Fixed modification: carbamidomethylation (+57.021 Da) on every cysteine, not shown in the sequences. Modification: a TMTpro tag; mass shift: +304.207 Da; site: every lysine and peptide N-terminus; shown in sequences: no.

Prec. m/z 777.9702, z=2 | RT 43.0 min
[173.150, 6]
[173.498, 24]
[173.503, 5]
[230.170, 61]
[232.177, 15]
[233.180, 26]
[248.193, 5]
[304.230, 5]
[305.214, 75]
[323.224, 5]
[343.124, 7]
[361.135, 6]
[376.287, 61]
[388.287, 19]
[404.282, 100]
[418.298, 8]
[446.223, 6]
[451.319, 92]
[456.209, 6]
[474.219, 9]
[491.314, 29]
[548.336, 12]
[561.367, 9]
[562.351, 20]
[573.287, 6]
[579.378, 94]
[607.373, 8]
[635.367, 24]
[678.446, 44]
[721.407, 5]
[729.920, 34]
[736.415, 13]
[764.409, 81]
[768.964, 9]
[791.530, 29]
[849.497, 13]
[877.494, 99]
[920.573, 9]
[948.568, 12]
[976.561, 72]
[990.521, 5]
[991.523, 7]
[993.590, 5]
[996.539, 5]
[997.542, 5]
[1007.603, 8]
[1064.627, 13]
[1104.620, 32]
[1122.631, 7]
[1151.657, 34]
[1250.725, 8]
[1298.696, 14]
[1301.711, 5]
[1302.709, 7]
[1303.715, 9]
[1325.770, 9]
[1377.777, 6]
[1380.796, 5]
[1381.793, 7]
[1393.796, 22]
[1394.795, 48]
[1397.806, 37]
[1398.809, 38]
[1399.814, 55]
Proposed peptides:
1. VSGSELVQK - 99%
Precursor mass error: -1.0 ppm
Protein's organism: Rattus norvegicus
Measured neutral mass: 1553.926 Da
Fragment matches:
intact tag	305.214
internal SGSE	361.135
a(1)	376.287
b(1)	404.282
y(1)	451.319
b(2)	491.314
b(3)	548.336
y(2)-18	561.367
y(2)-17	562.351
y(2)	579.378
a(4)	607.373
b(4)	635.367
y(3)	678.446
a(5)	736.415
b(5)	764.409
p-18^2	768.964
y(4)	791.530
a(6)	849.497
b(6)	877.494
y(5)	920.573
a(7)	948.568
b(7)	976.561
y(6)	1007.603
y(7)	1064.627
b(8)	1104.620
y(8)	1151.657

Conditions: The sample was taken from Rattus norvegicus. Sample details: material: whole brain. Digestion protease: trypsin. Fragmentation by HCD; spectra measured on Orbitrap Fusion.